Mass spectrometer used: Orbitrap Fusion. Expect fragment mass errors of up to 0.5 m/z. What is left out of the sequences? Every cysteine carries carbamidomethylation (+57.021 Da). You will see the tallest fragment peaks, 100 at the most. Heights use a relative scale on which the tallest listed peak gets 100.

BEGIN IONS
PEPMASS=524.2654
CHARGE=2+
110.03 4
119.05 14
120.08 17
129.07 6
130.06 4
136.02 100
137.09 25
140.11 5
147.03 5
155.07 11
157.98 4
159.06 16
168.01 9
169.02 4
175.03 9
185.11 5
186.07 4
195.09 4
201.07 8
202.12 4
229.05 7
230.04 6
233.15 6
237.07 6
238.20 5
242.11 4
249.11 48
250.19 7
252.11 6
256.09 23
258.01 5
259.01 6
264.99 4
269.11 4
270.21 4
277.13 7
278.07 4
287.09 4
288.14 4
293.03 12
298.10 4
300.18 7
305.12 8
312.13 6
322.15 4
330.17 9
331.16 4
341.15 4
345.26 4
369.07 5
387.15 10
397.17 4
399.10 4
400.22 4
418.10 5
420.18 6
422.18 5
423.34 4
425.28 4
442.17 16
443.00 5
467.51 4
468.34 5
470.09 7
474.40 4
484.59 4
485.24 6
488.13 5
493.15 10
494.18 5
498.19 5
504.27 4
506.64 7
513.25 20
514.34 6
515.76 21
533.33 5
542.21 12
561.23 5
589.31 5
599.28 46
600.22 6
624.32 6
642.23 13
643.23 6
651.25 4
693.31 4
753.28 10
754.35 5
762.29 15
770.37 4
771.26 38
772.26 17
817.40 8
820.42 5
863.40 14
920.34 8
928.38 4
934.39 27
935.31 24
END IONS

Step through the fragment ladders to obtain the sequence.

Given a precursor m/z of 524.2654 and a charge of 2+, the neutral mass equals 1046.516 Da.

y series from the C-terminal end, starting value H2O + H+ (19.018):
y ion 155.07: +136.05 = an unassigned stretch
y ion 256.09: +101.02 = T
y ion 442.17: +186.08 = W
y ion 513.25: +71.08 = A
y ion 642.23: +128.98 = E
y ion 771.26: +129.03 = E
y ion 934.39: +163.13 = Y
Last y ion to MH+: 113.13 = L/I

Together the steps give LYEEAWT<gap 136.05>, with each open stretch written as its mass. I and L are not distinguished.

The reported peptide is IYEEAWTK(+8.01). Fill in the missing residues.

136.05 = K(+8.01) (calculated 136.109)
Total: 1046.516 Da calculated, 1046.516 Da from the precursor.

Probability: 99%
Fragment matches:
* 136.02 = Y immonium
* 155.07 = y1
* 159.06 = W immonium
* 249.11 = a2
* 256.09 = y2
* 259.01 = b2-18
* 277.13 = b2
* 442.17 = y3
* 443.00 = y3+i
* 513.25 = y4
* 514.34 = y4+i
* 624.32 = y5-18
* 642.23 = y5
* 643.23 = y5+i
* 753.28 = y6-18
* 771.26 = y6
* 772.26 = y6+i
* 934.39 = y7